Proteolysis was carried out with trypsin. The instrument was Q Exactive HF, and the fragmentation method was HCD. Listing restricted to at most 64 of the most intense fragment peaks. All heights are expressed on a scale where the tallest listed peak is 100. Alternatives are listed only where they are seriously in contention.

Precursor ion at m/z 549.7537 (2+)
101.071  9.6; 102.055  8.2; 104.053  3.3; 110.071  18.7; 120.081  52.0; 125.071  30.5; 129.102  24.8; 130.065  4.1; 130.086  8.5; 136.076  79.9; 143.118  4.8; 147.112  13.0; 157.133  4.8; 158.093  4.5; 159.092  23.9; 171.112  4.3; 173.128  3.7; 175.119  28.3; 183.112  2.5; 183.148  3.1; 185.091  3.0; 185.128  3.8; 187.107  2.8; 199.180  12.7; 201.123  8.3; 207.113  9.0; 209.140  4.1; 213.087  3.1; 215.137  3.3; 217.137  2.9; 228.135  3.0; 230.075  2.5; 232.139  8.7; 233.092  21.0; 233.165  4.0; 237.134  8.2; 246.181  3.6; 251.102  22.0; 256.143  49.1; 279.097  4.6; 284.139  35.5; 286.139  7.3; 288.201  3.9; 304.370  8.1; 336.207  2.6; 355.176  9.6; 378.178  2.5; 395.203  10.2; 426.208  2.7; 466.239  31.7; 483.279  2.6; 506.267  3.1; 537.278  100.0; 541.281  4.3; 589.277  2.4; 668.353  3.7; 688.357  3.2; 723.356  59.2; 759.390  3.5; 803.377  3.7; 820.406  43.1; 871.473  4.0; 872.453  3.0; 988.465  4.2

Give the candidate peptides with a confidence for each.
YDPWAAYGR - 99%

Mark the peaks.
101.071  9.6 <unknown>; 102.055  8.2 <unknown>; 104.053  3.3 <unknown>; 110.071  18.7 <unknown>; 120.081  52.0 <unknown>; 125.071  30.5 <unknown>; 129.102  24.8 <unknown>; 130.065  4.1 <unknown>; 130.086  8.5 <unknown>; 136.076  79.9 <Imm-Y>; 143.118  4.8 <unknown>; 147.112  13.0 <unknown>; 157.133  4.8 <unknown>; 158.093  4.5 <y1-NH3>; 159.092  23.9 <Imm-W>; 171.112  4.3 <unknown>; 173.128  3.7 <unknown>; 175.119  28.3 <y1>; 183.112  2.5 <unknown>; 183.148  3.1 <unknown>; 185.091  3.0 <int. DP-CO>; 185.128  3.8 <unknown>; 187.107  2.8 <unknown>; 199.180  12.7 <unknown>; 201.123  8.3 <unknown>; 207.113  9.0 <unknown>; 209.140  4.1 <unknown>; 213.087  3.1 <int. DP>; 215.137  3.3 <unknown>; 217.137  2.9 <unknown>; 228.135  3.0 <unknown>; 230.075  2.5 <unknown>; 232.139  8.7 <y2>; 233.092  21.0 <unknown>; 233.165  4.0 <unknown>; 237.134  8.2 <unknown>; 246.181  3.6 <unknown>; 251.102  22.0 <a2>; 256.143  49.1 <int. PW-CO>; 279.097  4.6 <b2>; 284.139  35.5 <int. PW>; 286.139  7.3 <unknown>; 288.201  3.9 <unknown>; 304.370  8.1 <unknown>; 336.207  2.6 <unknown>; 355.176  9.6 <int. PWA>; 378.178  2.5 <y3-NH3>; 395.203  10.2 <y3>; 426.208  2.7 <unknown>; 466.239  31.7 <y4>; 483.279  2.6 <unknown>; 506.267  3.1 <unknown>; 537.278  100.0 <y5>; 541.281  4.3 <unknown>; 589.277  2.4 <int. PWAAY>; 668.353  3.7 <unknown>; 688.357  3.2 <unknown>; 723.356  59.2 <y6>; 759.390  3.5 <unknown>; 803.377  3.7 <y7-NH3>; 820.406  43.1 <y7>; 871.473  4.0 <unknown>; 872.453  3.0 <unknown>; 988.465  4.2 <unknown>